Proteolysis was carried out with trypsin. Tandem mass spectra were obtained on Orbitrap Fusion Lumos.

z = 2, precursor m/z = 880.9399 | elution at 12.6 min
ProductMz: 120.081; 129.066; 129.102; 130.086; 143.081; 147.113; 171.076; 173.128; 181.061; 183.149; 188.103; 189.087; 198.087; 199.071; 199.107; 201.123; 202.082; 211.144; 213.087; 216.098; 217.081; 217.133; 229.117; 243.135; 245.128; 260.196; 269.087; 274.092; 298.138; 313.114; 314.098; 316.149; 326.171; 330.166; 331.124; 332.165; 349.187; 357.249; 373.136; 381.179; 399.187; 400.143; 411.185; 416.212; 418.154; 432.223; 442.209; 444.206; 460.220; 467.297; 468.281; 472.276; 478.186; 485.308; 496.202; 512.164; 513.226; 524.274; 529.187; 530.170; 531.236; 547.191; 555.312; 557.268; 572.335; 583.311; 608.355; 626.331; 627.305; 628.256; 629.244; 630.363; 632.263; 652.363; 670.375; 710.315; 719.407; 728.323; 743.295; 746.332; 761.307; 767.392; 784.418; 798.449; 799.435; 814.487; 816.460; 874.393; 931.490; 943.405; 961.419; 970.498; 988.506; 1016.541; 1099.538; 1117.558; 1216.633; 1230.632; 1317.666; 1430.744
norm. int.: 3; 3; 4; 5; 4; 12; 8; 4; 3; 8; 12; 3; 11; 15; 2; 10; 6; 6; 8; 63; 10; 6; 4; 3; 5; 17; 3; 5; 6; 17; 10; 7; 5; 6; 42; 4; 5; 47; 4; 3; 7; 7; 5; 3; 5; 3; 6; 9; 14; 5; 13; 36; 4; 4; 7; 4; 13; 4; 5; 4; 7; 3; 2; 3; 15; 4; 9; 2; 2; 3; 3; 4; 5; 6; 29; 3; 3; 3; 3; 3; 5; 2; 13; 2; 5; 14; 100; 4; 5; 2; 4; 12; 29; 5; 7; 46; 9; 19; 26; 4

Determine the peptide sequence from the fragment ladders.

The precursor ion at m/z 880.9399 carries charge 2+, so its neutral mass is 1759.865 Da.

y fragments, read from the C-terminus, starting with one water and one proton (19.018):
y1 147.113: +128.095 = K
y2 260.196: +113.083 = L/I
y3 357.249: +97.053 = P
y4 485.308: +128.059 = Q
y5 572.335: +87.027 = S
y6 719.407: +147.072 = F
y7 816.460: +97.053 = P
y8 931.490: +115.030 = D
y9 988.506: +57.016 = G
y10 1117.558: +129.052 = E
y11 1230.632: +113.074 = L/I
y12 1317.666: +87.034 = S
y13 1430.744: +113.078 = L/I
Last y ion to whole peptide (MH+): 330.13 = a gap of unknown composition

b series from the N-terminal end, starting value H+ (1.007):
b2 216.098: +215.091 = maybe N + T, or Q + S; order not shown
b3 331.124: +115.026 = D
b4 444.206: +113.082 = L/I
b5 531.236: +87.030 = S

These singly charged ions give only part of the sequence: (215.091 Da)DLSLEGDPFSQPLK. Each L may be isoleucine.

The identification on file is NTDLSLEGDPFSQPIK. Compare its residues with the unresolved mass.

215.091: NT, 215.091 by calculation
The peptide's calculated mass is 1759.863 Da.

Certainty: high, 99%
Fragment assignments:
m/z 120.081: imm F
m/z 129.102: y1-18
m/z 130.086: y1-17
m/z 147.113: y1
m/z 173.128: internal-LS-28
m/z 183.149: internal-PI-28
m/z 188.103: a2
m/z 189.087: internal-TD-28
m/z 198.087: b2-18
m/z 199.071: b2-17
m/z 201.123: internal-LS
m/z 211.144: internal-PI
m/z 213.087: internal-DP
m/z 216.098: b2
m/z 217.081: internal-TD
m/z 217.133: internal-PF-28
m/z 229.117: internal-DL
m/z 243.135: internal-LE
m/z 245.128: internal-PF
m/z 260.196: y2
m/z 298.138: internal-DLS-18
m/z 313.114: b3-18
m/z 314.098: b3-17
m/z 316.149: internal-DLS
m/z 330.166: internal-TDL
m/z 331.124: b3
m/z 357.249: y3
m/z 416.212: a4
m/z 444.206: b4
m/z 460.220: internal-PFSQ
m/z 467.297: y4-18
m/z 468.281: y4-17
m/z 485.308: y4
m/z 513.226: b5-18
m/z 531.236: b5
m/z 555.312: y5-17
m/z 557.268: internal-PFSQP
m/z 572.335: y5
m/z 627.305: b6-17
m/z 719.407: y6
m/z 798.449: y7-18
m/z 799.435: y7-17
m/z 816.460: y7
m/z 931.490: y8
m/z 970.498: y9-18
m/z 988.506: y9
m/z 1099.538: y10-18
m/z 1117.558: y10
m/z 1230.632: y11
m/z 1317.666: y12
m/z 1430.744: y13